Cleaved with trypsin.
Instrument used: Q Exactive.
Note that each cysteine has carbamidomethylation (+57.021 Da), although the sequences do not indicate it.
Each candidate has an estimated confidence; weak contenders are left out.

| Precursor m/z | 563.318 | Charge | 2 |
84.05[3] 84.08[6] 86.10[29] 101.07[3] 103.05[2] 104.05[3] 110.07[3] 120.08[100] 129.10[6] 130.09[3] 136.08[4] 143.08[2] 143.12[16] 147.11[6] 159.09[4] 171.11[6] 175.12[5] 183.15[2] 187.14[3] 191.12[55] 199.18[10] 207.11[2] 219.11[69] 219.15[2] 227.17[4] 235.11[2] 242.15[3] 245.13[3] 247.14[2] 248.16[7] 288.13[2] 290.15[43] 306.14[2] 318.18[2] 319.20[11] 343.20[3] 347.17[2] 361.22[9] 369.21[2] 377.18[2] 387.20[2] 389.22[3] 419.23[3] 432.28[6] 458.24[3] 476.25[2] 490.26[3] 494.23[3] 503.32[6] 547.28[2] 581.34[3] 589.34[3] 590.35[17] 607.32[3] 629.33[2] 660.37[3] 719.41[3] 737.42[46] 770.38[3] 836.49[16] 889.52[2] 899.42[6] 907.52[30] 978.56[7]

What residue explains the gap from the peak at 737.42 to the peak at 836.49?
The gap equals 99.07 and corresponds to valine (V), which has a residue mass of 99.07.

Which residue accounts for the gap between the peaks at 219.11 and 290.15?
It works out to 71.04, which fits alanine (A) (residue mass 71.04).

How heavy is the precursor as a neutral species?
1124.621 Da, obtained as 2 × (m/z − 1.00728).

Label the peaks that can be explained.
[(147.11, "y1 +K"), (248.16, "y2 +T"), (319.20, "y3 +A"), (432.28, "y4 +L"), (503.32, "y5 +A"), (590.35, "y6 +S"), (737.42, "y7 +F"), (369.21, "y7^2"), (836.49, "y8 +V"), (907.52, "y9 +A"), (978.56, "y10 +A"), (219.11, "b2 +FA"), (290.15, "b3 +A"), (389.22, "b4 +V"), (129.10, "y1-18"), (130.09, "y1-17"), (719.41, "y7-18"), (191.12, "a2"), (361.22, "a4"), (143.08, "internal-AA"), (143.12, "internal-AV-28"), (171.11, "internal-AV"), (207.11, "internal-FS-28"), (219.15, "internal-VF-28"), (235.11, "internal-FS"), (242.15, "internal-AAV"), (247.14, "internal-VF"), (288.13, "internal-FSA-18"), (306.14, "internal-FSA"), (318.18, "internal-AVF"), (343.20, "internal-SALA"), (419.23, "internal-FSAL"), (84.08, "imm K-17"), (86.10, "imm L/I"), (120.08, "imm F")]

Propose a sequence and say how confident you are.
#1 FAAVFSALATK | secure

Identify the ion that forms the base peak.
m/z 120.08 = imm F; the immonium ion of phenylalanine.

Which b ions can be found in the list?
b2, b3 and b4.